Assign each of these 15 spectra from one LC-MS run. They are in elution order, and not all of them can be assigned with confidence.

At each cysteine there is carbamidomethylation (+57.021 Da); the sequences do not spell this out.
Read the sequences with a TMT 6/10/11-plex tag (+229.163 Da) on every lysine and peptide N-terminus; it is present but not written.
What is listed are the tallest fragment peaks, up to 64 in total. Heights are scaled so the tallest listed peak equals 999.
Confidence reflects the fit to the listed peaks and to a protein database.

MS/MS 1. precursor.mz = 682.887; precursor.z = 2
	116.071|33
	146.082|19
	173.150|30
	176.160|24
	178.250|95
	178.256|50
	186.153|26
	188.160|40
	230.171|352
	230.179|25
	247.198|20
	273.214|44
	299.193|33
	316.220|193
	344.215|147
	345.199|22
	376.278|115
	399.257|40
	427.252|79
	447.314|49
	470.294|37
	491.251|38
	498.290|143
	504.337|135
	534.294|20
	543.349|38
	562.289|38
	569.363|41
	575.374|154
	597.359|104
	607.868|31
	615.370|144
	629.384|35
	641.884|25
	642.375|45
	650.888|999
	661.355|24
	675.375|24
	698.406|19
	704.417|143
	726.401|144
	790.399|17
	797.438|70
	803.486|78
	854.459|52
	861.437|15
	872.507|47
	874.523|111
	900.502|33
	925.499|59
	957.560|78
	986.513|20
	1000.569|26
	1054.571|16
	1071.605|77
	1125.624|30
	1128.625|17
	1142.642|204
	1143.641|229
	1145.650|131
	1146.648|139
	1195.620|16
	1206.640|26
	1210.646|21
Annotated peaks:
230.17 whole tag
316.22 a1
344.22 b1
376.28 y1
427.25 b2-CH4SO
447.31 y2
491.25 b2
498.29 b3-CH4SO
504.34 y3
534.29 a3
562.29 b3
575.37 y4
597.36 b4-CH4SO
650.89 prec-CH4SO^2
661.36 b4
704.42 y5
726.40 b5-CH4SO
790.40 b5
797.44 b6-CH4SO
803.49 y6
854.46 b7-CH4SO
861.44 b6
874.52 y7
925.50 b8-CH4SO
957.56 y8-CH4SO
Plausible peptides: {"NM[Oxidation]AVEAGAK": "99%"}
Calculated monoisotopic mass: 1363.7535 Da | Cleavages seen: 8 of 8 | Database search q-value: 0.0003

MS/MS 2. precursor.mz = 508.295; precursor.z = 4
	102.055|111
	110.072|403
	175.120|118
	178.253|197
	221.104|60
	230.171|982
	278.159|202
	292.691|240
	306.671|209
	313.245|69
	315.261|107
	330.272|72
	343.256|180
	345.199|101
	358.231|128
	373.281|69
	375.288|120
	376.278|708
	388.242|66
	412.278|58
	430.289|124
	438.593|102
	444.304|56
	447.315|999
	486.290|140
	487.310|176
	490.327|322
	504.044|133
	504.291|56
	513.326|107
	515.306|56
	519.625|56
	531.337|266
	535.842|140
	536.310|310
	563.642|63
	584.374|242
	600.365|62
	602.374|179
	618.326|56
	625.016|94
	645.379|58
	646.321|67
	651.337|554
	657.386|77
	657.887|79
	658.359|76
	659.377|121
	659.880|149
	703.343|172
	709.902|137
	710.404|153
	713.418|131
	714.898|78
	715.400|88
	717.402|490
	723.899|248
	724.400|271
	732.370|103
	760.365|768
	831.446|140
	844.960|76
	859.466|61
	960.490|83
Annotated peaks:
102.06 imm(E)
110.07 imm(H)
230.17 whole tag
292.69 y3^2
315.26 a1
343.26 b1
376.28 y1
412.28 b2-H2O
430.29 b2
438.59 y7^3
447.32 y2
487.31 int EK
504.04 prec-NH3^4
504.29 prec-NH3^4 isotope
513.33 b3-H2O
531.34 b3
535.84 y5^2
584.37 y3
600.37 y6^2
602.37 b4
657.39 y7^2
657.89 y7^2 isotope
659.38 b8^2
659.88 b8^2 isotope
713.42 y4
714.90 y8^2
715.40 y8^2 isotope
717.40 b5
723.90 b9^2
724.40 b9^2 isotope
831.45 b6
960.49 b7
Plausible peptides: {"ISTADNEKEHAK": "99%"}
Calculated monoisotopic mass: 2029.1413 Da | Cleavages seen: 11 of 11 | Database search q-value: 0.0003

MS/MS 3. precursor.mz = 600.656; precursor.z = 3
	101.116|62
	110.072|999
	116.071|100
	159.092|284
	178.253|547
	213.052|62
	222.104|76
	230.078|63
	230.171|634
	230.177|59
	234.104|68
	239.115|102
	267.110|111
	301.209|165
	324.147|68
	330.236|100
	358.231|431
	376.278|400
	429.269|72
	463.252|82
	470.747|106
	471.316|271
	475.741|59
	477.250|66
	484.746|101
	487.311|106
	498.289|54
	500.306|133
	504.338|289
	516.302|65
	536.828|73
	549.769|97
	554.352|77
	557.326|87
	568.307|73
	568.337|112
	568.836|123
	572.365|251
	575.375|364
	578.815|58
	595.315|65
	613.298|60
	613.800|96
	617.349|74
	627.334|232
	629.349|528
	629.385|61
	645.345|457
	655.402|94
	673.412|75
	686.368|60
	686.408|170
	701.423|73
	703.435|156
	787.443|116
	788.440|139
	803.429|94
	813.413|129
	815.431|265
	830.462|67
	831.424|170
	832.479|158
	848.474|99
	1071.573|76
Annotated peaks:
110.07 imm(H)
159.09 imm(W)
230.17 whole tag
239.12 int HE-CO
267.11 int HE
301.21 b1
376.28 y1
429.27 b2
475.74 b6-H2O^2
484.75 b6^2
487.31 y2-NH3
500.31 b3
504.34 y2
575.38 y3
613.30 b8^2
629.35 b4
686.41 y4-NH3
703.44 y4
803.43 a5
813.41 b5-H2O
831.42 b5
832.48 y5
Plausible peptides: {"AQAEW[Oxidation]HEQAQK": "50%", "AQAEWH[Oxidation]EQAQK": "20%"}

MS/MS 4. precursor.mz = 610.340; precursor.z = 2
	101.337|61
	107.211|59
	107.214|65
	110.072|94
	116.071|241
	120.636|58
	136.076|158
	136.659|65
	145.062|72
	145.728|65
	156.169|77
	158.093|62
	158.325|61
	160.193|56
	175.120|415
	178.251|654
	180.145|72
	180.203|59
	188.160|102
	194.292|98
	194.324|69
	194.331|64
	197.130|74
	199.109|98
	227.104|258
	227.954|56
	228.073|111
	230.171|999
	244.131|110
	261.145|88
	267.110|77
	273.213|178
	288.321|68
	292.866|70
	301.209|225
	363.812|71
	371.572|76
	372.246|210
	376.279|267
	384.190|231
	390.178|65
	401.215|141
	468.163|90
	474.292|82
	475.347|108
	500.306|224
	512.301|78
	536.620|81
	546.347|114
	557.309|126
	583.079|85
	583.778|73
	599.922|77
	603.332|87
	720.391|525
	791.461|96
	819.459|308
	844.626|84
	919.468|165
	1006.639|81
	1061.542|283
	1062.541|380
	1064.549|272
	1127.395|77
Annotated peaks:
136.08 imm(Y)
158.09 y1-NH3
175.12 y1
230.17 whole tag
273.21 a1
301.21 b1
372.25 b2
384.19 y3-NH3
401.22 y3
500.31 b3
557.31 y5
720.39 b5
791.46 a6
819.46 b6
919.47 y8
Plausible peptides: {"AAQYGVPER": "99%"}
Calculated monoisotopic mass: 1218.6560 Da | Cleavages seen: 7 of 8 | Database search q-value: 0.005

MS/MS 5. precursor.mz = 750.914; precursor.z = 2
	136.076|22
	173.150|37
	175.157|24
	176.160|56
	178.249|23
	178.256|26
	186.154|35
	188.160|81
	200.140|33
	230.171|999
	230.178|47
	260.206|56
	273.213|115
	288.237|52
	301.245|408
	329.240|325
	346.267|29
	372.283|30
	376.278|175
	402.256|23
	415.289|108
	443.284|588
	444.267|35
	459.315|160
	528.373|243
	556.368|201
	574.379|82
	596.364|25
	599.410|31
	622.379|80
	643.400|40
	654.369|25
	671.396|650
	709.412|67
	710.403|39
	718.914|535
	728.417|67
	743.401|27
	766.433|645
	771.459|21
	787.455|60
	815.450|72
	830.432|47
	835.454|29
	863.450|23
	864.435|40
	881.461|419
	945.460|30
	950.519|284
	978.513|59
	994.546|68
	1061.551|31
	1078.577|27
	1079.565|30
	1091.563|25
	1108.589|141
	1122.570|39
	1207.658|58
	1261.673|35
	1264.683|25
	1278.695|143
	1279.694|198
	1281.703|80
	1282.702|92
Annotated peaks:
136.08 imm(Y)
230.17 whole tag
301.25 a1
329.24 b1
376.28 y1
415.29 a2
443.28 b2
459.32 y2-CH4SO
528.37 a3
556.37 b3
622.38 y3-CH4SO
643.40 a4
654.37 b4-NH3
671.40 b4
709.41 y4-CH4SO
710.40 b5-H2O
718.91 prec-CH4SO^2
728.42 b5
766.43 y5-CH4SO
787.46 a6
815.45 b6
830.43 y5
881.46 y6-CH4SO
945.46 y6
950.52 a7
978.51 b7
994.55 y7-CH4SO
1061.55 b8-CH4SO
1108.59 y8-CH4SO
Plausible peptides: {"VNIN[Deamidated]GSYM[Oxidation]K": "99%"}
Calculated monoisotopic mass: 1499.8060 Da | Cleavages seen: 8 of 8 | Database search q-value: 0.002

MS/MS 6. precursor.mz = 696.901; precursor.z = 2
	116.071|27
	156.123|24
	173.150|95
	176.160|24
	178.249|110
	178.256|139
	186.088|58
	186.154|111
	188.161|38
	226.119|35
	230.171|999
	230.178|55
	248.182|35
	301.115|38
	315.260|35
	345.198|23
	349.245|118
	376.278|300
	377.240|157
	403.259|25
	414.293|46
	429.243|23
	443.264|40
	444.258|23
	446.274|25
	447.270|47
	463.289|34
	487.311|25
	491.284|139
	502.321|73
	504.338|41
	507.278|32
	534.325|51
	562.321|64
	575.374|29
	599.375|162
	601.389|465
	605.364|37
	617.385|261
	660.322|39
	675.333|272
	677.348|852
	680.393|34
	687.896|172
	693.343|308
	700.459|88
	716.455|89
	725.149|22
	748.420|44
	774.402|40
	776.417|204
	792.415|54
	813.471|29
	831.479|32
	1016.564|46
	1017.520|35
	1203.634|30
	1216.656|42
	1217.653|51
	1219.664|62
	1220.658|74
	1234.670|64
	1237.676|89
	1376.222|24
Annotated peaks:
230.17 whole tag
301.12 int NAD
349.25 a1
376.28 y1
377.24 b1
463.29 a2
487.31 y2-NH3
491.28 b2
504.34 y2
534.33 a3
562.32 b3
599.38 y3-H2O
617.39 y3
660.32 b4-NH3
677.35 b4
687.90 prec-H2O^2
716.46 y4
748.42 a5
776.42 b5
813.47 y5-H2O
831.48 y5
1016.56 y7
1017.52 b7
Plausible peptides: {"FNADVP[Oxidation]QK": "75%"}

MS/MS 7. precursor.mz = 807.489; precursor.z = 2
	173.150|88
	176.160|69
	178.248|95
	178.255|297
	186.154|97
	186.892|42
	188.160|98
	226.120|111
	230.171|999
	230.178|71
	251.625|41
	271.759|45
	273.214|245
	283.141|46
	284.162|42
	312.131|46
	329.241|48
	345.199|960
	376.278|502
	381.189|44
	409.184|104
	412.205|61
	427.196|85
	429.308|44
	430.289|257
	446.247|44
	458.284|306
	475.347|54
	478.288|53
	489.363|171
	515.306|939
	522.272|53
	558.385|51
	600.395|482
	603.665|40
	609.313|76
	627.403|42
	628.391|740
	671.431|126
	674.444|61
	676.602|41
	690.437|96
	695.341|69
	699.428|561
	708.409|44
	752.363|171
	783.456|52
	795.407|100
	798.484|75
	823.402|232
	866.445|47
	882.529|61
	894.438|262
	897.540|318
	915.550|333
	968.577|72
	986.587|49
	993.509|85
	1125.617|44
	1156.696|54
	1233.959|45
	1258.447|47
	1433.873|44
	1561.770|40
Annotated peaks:
230.17 whole tag
345.20 b1
376.28 y1
427.20 int P[Oxidation]QGQ
430.29 a2
458.28 b2
489.36 y2
515.31 b3
600.40 y3-NH3
628.39 b4
671.43 a5
674.44 y4
699.43 b5
798.48 prec-H2O^2
915.55 y6
986.59 y7
1125.62 b9
1156.70 y9
Plausible peptides: {"DIGLAP[Oxidation]QGQLK": "70%"}

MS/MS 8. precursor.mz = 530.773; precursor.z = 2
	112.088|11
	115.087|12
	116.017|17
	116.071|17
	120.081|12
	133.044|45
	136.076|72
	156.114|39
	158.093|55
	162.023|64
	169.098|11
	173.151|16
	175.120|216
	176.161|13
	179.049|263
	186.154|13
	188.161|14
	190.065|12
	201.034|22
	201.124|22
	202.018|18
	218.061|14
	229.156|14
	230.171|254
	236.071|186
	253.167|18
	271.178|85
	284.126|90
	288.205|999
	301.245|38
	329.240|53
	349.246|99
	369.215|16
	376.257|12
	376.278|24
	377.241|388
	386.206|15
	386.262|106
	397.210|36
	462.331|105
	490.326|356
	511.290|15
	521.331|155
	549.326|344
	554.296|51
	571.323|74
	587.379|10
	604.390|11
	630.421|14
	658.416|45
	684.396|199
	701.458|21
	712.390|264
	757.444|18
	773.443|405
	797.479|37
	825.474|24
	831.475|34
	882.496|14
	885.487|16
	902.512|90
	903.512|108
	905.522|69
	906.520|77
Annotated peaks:
133.04 imm(C(cam))
136.08 imm(Y)
179.05 y1
218.06 y2-H2O
230.17 whole tag
236.07 y2
301.25 a1
329.24 b1
386.26 b2
521.33 a3
549.33 b3
684.40 a4
712.39 b4
797.48 a5
825.47 b5
882.50 b6
Plausible peptides: {"VGYYIGC": "98%"}
Calculated monoisotopic mass: 1059.5262 Da | Cleavages seen: 6 of 6 | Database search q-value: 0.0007

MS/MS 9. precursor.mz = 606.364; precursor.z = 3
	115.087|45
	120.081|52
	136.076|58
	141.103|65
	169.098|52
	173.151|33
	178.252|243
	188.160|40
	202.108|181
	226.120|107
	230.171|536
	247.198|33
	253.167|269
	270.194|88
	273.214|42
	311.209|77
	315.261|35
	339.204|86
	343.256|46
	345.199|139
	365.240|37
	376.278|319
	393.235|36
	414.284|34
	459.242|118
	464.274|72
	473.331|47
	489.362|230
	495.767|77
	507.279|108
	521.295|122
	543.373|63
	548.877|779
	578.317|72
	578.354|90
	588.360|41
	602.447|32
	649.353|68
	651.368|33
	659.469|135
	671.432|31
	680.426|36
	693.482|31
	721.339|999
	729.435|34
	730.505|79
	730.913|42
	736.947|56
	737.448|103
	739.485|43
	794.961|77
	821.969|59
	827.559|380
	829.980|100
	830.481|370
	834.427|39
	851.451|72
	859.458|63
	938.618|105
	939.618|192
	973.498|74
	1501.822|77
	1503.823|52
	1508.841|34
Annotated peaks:
120.08 imm(F)
141.10 int PA-CO
169.10 int PA
226.12 int PAG
230.17 whole tag
270.19 int LR
339.20 int PAGI
345.20 b1
376.28 y1
414.28 y6^2
459.24 b2
489.36 y2
495.77 b6^2
548.88 y8^2
578.32 a3
602.45 y3
659.47 y4
721.34 b4
730.51 y5
736.95 y11^2
827.56 y6
834.43 b5
973.50 b6-NH3
Plausible peptides: {"N[Deamidated]NFDLRPAGIIK": "99%"}
Calculated monoisotopic mass: 1816.0613 Da | Cleavages seen: 10 of 11 | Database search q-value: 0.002

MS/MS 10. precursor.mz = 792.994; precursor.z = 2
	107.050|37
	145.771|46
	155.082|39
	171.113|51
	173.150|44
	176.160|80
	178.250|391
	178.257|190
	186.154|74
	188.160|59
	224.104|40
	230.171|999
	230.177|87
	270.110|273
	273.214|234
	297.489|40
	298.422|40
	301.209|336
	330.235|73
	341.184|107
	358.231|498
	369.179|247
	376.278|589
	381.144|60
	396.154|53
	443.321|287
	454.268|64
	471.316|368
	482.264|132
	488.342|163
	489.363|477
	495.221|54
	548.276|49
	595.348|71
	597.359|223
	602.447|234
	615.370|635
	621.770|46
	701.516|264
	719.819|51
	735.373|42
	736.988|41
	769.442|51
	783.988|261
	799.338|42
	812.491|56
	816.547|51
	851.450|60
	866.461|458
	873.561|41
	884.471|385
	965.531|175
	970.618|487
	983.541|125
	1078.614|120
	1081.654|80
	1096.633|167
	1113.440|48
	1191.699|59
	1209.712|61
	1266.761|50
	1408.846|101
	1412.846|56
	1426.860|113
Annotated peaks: nothing assigned
Plausible peptides: no confident match

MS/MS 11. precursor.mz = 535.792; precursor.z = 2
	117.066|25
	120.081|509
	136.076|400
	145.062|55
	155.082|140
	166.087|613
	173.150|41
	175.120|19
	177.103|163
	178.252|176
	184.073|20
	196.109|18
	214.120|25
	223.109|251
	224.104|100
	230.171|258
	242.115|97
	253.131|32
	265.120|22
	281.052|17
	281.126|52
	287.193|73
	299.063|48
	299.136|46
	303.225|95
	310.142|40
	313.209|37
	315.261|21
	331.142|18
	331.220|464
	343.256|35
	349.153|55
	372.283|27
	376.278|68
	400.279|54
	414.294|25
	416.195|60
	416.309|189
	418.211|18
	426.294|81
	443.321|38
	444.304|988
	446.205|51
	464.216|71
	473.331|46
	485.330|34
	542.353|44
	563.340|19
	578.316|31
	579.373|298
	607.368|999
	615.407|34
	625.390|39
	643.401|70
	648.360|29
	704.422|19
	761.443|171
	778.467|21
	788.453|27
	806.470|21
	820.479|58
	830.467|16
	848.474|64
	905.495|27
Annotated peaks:
117.07 int GS-CO
120.08 imm(F)
136.08 imm(Y)
145.06 int GS
155.08 int PG
166.09 y1
223.11 y2
224.10 int PGS-H2O
230.17 whole tag
242.12 int PGS
299.14 int PGSG
303.23 a1
310.14 y3
331.22 b1
349.15 y4-H2O
416.31 a2
426.29 b2-H2O
444.30 b2
446.21 y5-H2O
464.22 y5
579.37 a3
607.37 b3
704.42 b4
761.44 b5
820.48 a6
830.47 b6-H2O
848.47 b6
905.50 b7
Plausible peptides: {"TLYPGSGF": "99%"}
Calculated monoisotopic mass: 1069.5647 Da | Cleavages seen: 7 of 7 | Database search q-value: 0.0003

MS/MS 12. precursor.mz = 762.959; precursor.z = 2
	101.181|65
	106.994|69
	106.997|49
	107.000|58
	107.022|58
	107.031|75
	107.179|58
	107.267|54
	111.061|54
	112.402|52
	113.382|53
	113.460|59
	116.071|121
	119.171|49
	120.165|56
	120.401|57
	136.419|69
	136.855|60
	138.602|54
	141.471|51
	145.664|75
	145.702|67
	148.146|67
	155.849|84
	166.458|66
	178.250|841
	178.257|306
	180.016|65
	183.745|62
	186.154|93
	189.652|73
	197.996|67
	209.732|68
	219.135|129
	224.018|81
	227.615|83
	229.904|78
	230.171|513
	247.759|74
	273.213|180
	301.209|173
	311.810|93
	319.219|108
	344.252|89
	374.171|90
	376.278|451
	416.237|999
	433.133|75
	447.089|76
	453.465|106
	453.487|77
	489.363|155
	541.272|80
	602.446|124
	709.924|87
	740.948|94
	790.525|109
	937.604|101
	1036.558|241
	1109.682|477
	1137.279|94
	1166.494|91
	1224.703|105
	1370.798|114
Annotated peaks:
230.17 whole tag
273.21 a1
301.21 b1
376.28 y1
416.24 b2
489.36 y2
602.45 y3
790.53 y5
937.60 y6
1036.56 b8
1109.68 y8
1224.70 y9
Plausible peptides: {"AN[Deamidated]ATFSTLIK": "99%"}
Calculated monoisotopic mass: 1523.8965 Da | Cleavages seen: 7 of 9 | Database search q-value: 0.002

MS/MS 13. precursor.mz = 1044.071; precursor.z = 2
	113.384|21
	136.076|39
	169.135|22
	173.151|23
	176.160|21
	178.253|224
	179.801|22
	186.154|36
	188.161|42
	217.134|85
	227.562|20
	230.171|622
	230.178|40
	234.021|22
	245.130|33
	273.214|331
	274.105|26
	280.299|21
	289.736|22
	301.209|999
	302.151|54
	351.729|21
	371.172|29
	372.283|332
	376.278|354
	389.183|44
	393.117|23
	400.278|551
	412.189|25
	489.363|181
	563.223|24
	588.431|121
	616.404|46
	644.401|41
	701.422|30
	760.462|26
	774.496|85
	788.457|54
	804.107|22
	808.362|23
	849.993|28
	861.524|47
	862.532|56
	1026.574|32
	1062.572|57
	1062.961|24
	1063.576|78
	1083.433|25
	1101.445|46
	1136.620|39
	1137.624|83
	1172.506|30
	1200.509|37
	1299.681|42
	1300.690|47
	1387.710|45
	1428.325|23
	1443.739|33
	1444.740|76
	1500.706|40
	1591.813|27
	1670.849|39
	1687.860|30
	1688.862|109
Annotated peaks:
136.08 imm(Y)
217.13 int PF-CO
230.17 whole tag
245.13 int PF
273.21 a1
274.11 int SGE
301.21 b1
302.15 int PFG
372.28 a2
376.28 y1
389.18 int PFGS
400.28 b2
489.36 y2
588.43 y3
616.40 a4
644.40 b4
701.42 b5
760.46 a6
774.50 y5
788.46 b6
861.52 y6
1062.57 y7-NH3
1136.62 y8
1299.68 y9
1300.69 y9 isotope
1443.74 y11
1670.85 y13-NH3
1687.86 y13
Plausible peptides: {"AVPFGSYGW[Dioxidation]SGEVIK": "90%"}
Calculated monoisotopic mass: 2086.1141 Da | Cleavages seen: 11 of 14 | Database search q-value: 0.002

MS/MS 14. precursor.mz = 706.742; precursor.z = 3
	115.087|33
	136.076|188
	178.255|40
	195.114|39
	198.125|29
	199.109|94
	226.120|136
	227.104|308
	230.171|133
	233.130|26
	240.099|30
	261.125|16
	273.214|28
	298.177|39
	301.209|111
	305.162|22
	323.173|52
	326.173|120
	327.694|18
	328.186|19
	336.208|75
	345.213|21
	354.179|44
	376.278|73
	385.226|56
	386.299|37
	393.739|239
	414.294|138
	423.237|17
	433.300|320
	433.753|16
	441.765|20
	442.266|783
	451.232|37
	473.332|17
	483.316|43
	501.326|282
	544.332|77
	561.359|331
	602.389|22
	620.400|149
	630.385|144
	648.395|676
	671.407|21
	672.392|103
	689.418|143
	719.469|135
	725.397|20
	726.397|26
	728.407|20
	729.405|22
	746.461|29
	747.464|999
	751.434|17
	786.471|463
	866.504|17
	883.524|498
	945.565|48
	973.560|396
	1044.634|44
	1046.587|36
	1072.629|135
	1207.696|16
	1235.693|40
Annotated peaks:
136.08 imm(Y)
195.11 int PP
198.13 int PQ-CO
199.11 int PE-CO
226.12 int PQ
227.10 int PE
230.17 whole tag
233.13 int YP-CO
261.13 int YP
273.21 a1
301.21 b1
323.17 int PPQ
326.17 int VPE
345.21 y4^2
354.18 int PQQ
376.28 y1
385.23 y5-NH3^2
386.30 a2
393.74 y5^2
414.29 b2
433.30 y2
433.75 y6-NH3^2
442.27 y6^2
451.23 int PPQQ
473.33 a3
483.32 b3-H2O
501.33 b3
544.33 y3-NH3
561.36 y3
620.40 a4
630.39 b4-H2O
648.40 b4
671.41 y4-H2O
672.39 y4-NH3
689.42 y4
719.47 a5
747.46 b5
786.47 y5
866.50 y6-NH3
883.52 y6
945.57 a7
973.56 b7
1044.63 a8
1046.59 y7
1072.63 b8
1207.70 a9
1235.69 b9
Plausible peptides: {"AISFVPEVYPPQQGK": "99%"}
Calculated monoisotopic mass: 2117.1927 Da | Cleavages seen: 13 of 14 | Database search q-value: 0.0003

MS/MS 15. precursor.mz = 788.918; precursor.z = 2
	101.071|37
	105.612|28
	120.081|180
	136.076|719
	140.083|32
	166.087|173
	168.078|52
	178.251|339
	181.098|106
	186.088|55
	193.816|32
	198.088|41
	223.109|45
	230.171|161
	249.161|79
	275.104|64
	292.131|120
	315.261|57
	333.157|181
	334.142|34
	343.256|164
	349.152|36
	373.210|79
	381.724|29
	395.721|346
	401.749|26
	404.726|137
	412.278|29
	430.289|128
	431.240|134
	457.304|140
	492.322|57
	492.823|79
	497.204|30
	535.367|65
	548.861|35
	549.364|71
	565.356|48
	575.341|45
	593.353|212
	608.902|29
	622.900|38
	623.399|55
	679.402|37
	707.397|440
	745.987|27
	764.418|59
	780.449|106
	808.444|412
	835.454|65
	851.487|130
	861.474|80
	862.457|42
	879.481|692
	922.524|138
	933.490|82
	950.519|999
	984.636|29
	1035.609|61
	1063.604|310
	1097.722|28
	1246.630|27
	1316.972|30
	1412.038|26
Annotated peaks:
101.07 imm(Q)
120.08 imm(F)
136.08 imm(Y)
166.09 y1
186.09 int QG
223.11 y2
230.17 whole tag
292.13 int YQ
315.26 a1
333.16 y3-H2O
334.14 y3-NH3
343.26 b1
349.15 int YQG
412.28 b2-H2O
430.29 b2
497.20 y4-NH3
565.36 a3
575.34 b3-H2O
593.35 b3
679.40 a4
707.40 b4
780.45 a5
808.44 b5
851.49 a6
861.47 b6-H2O
862.46 b6-NH3
879.48 b6
922.52 a7
933.49 b7-NH3
950.52 b7
1035.61 a8
1063.60 b8
Plausible peptides: {"ISYNTAALYQGF": "99%"}
Calculated monoisotopic mass: 1575.8136 Da | Cleavages seen: 10 of 11 | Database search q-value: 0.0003

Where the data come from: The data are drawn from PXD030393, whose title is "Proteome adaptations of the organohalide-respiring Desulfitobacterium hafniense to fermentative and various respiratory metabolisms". Taxonomy: Desulfitobacterium hafniense DCB-2. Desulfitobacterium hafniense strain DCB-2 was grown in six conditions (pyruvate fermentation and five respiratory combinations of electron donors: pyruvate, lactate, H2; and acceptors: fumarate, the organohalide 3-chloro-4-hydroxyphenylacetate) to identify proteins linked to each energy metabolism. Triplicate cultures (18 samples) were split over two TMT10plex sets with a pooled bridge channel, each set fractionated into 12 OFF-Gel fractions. Peptides were produced with trypsin as the protease. The fragmentation method was HCD, and the measurements were made on Orbitrap Fusion Lumos.